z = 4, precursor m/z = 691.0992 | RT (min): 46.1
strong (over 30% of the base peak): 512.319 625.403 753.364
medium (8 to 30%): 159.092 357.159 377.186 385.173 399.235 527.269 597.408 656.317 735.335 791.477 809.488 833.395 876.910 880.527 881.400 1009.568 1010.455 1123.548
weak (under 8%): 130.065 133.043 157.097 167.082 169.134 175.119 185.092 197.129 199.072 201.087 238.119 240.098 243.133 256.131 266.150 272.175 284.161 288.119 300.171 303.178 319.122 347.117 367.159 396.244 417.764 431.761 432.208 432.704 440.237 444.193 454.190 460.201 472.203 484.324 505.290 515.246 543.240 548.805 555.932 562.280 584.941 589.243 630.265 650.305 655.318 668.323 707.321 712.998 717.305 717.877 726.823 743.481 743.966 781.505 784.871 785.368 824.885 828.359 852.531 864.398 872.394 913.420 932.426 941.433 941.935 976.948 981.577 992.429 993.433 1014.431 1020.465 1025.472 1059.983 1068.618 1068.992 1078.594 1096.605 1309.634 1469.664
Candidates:
1. RLELLPSAESPVC[+57.0215]WLEQPESHQR, secure
Mods: carbamidomethylation on C13
Calculated mass: 2760.3653 Da
Ions assigned: imm C(cam) at 133.04; internal PS-CO at 157.10; imm W at 159.09; internal PS-H2O at 167.08; internal PV-CO at 169.13; y(1) at 175.12; internal PS at 185.09; internal PV at 197.13; internal AE at 201.09; internal PSA-H2O at 238.12; internal LE at 243.13; internal PSA at 256.13; internal SPV-H2O at 266.15; internal WL-CO at 272.18; internal SPV at 284.16; internal SAE at 288.12; internal WL at 300.17; y(2) at 303.18; internal C[+57.0215]W-CO at 319.12; internal C[+57.0215]W at 347.12; internal PVC[+57.0215] at 357.16; y(6)++ at 377.19; internal PSAE at 385.17; b(7)-H2O++ at 396.24; b(3) at 399.24; b(8)-H2O++ at 431.76; y(7)-H2O++ at 432.21; y(7)-NH3++ at 432.70; y(3) at 440.24; internal SPVC[+57.0215] at 444.19; internal C[+57.0215]WL at 460.20; internal PSAES at 472.20; a(4) at 484.32; b(9)++ at 505.29; b(4) at 512.32; y(4) at 527.27; internal PVC[+57.0215]W at 543.24; b(10)++ at 548.81; y(13)+++ at 555.93; y(9)++ at 562.28; y(14)+++ at 584.94; internal C[+57.0215]WLE at 589.24; a(5) at 597.41; b(5) at 625.40; y(10)++ at 655.32; y(5) at 656.32; y(18)+++ at 713.00; b(13)-H2O++ at 717.88; y(11)-NH3++ at 726.82; y(11)++ at 735.34; y(6) at 753.36; y(12)++ at 784.87; internal PVC[+57.0215]WLE at 785.37; b(7)-H2O at 791.48; b(7) at 809.49; y(13)-NH3++ at 824.89; y(13)++ at 833.40; a(8) at 852.53; y(7)-NH3 at 864.40; y(14)++ at 876.91; b(8) at 880.53; y(15)-H2O++ at 932.43; y(15)++ at 941.43; y(15)++ isotope at 941.94; y(16)++ at 976.95; a(9) at 981.58; y(8)-NH3 at 993.43; b(9) at 1009.57; y(17)++ at 1020.47; y(18)-H2O++ at 1059.98; y(18)++ at 1068.99; b(10)-H2O at 1078.59; b(10) at 1096.61; y(9) at 1123.55; y(10) at 1309.63; y(11) at 1469.66

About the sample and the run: Sample conditions: run type: standard. Peptide fragmentation: HCD. Origin: chemical peptide synthesis.